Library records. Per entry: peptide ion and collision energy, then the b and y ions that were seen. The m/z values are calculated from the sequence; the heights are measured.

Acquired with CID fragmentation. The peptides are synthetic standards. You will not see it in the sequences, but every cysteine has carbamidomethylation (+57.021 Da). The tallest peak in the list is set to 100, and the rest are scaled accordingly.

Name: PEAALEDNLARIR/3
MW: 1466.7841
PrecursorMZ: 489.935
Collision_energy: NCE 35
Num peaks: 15
175.119 2 y1
227.103 12 b2
298.140 5 b3
369.177 2 b4
371.738 26 y6++
429.251 13 y7++
515.341 2 y4
550.315 13 y9++
585.833 19 y10++
590.801 4 b11++
611.304 2 b6
621.352 100 y11++
628.425 7 y5
685.873 62 y12++
726.330 3 b7

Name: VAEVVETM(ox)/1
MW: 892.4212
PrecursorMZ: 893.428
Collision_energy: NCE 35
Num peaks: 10
267.101 10 y2
300.155 20 b3
396.144 19 y3
399.224 44 b4
495.212 46 y4
498.292 60 b5
594.280 24 y5
627.335 100 b6
723.323 16 y6
728.383 83 b7

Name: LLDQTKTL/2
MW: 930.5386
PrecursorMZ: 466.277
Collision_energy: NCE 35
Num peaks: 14
227.175 35 b2
233.150 23 y2
342.202 11 b3
350.205 2 b6++
353.193 3 y6++
361.245 7 y3
400.729 15 b7++
409.735 4 y7++
571.309 7 b5
590.351 10 y5
699.404 29 b6
705.378 100 y6
800.451 26 b7
818.462 8 y7

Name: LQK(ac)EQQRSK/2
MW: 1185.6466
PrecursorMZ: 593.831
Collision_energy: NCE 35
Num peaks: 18
234.145 14 y2
242.150 19 b2
388.206 2 y6++
390.246 24 y3
412.255 32 b3
473.259 100 y7++
477.262 11 b7++
518.305 32 y4
520.778 22 b8++
537.289 26 y8++
541.298 22 b4
646.363 49 y5
669.357 5 b5
775.406 80 y6
797.415 4 b6
945.511 89 y7
953.516 24 b7
1040.548 20 b8

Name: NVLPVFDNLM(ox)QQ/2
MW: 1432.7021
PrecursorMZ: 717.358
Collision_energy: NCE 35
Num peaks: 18
214.119 3 b2
275.135 4 y2
327.203 37 b3
422.170 8 y3
424.255 3 b4
523.324 27 b5
535.254 4 y4
649.297 15 y5
670.392 45 b6
764.324 44 y6
785.419 15 b7
899.462 7 b8
911.393 44 y7
1012.546 11 b9
1107.514 100 y9
1159.582 20 b10
1220.598 1 y10
1287.640 19 b11

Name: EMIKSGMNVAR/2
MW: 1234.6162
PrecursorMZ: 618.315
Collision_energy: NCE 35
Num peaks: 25
246.156 4 y2
261.090 12 b2
295.658 1 y5++
345.224 2 y3
374.174 6 b3
431.732 27 y8++
446.207 1 b8++
459.267 8 y4
488.274 31 y9++
495.741 2 b9++
502.269 5 b4
531.260 4 b10++
553.794 26 y10++
589.301 12 b5
590.308 19 y5
646.323 1 b6
647.329 33 y6
734.361 100 y7
777.363 1 b7
862.456 36 y8
891.406 2 b8
975.540 9 y9
990.475 2 b9
1061.512 4 b10
1106.581 4 y10

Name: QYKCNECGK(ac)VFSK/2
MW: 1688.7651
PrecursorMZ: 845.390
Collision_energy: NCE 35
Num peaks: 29
292.129 2 b2
381.213 36 y3
412.174 1 b6++
480.282 24 y4
498.745 2 y8++
555.766 1 y9++
580.255 3 b4
605.753 3 b9++
635.781 3 y10++
650.387 7 y5
655.287 4 b10++
694.298 5 b5
699.829 100 y11++
707.409 25 y6
728.821 6 b11++
772.337 24 b12++
781.361 41 y12++
823.340 13 b6
867.439 41 y7
983.371 2 b7
996.482 14 y8
1040.392 4 b8
1110.525 25 y9
1210.498 7 b9
1270.555 59 y10
1309.566 16 b10
1398.650 13 y11
1456.635 9 b11
1543.667 2 b12

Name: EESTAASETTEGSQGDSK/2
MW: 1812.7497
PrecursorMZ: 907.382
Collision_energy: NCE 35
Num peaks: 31
346.124 2 b3
349.172 5 y3
406.193 29 y4
518.209 8 b5
534.252 15 y5
589.246 11 b6
613.263 2 y12++
621.284 19 y6
648.781 2 y13++
676.278 6 b7
678.305 100 y7
684.300 3 y14++
734.824 3 y15++
778.340 12 y16++
805.321 11 b8
807.348 38 y8
842.861 3 y17++
1007.416 6 b10
1009.443 65 y10
1136.459 18 b11
1138.486 43 y11
1193.480 7 b12
1225.518 97 y12
1280.512 5 b13
1296.555 68 y13
1367.592 16 y14
1408.571 6 b14
1465.593 2 b15
1468.640 4 y15
1555.672 3 y16
1580.619 12 b16

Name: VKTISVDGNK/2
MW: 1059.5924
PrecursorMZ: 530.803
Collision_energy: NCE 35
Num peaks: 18
228.171 31 b2
261.156 1 y2
318.177 20 y3
329.218 7 b3
366.698 4 y7++
372.219 2 b7++
400.729 1 b8++
433.204 8 y4
442.302 6 b4
457.751 2 b9++
481.269 24 y9++
619.305 26 y6
628.403 5 b6
732.389 24 y7
743.430 15 b7
800.451 1 b8
833.436 100 y8
914.494 5 b9

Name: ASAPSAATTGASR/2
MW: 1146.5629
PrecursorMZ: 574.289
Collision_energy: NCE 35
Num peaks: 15
262.151 2 y2
333.188 1 y3
390.210 5 y4
459.736 100 y10++
485.235 6 b6
491.257 5 y5
495.254 38 y11++
538.770 3 y12++
556.273 16 b7
592.305 10 y6
663.342 13 y7
734.379 5 y8
821.411 2 y9
886.427 1 b11
918.464 15 y10

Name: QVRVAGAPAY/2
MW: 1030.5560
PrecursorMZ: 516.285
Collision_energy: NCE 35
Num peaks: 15
182.081 5 y1
253.118 1 y2
350.171 62 y3
384.235 1 b3
390.230 15 b8++
421.208 4 y4
425.748 40 b9++
478.230 5 y5
483.304 3 b4
549.267 2 y6
554.341 11 b5
611.362 5 b6
648.335 1 y7
682.399 100 b7
850.489 16 b9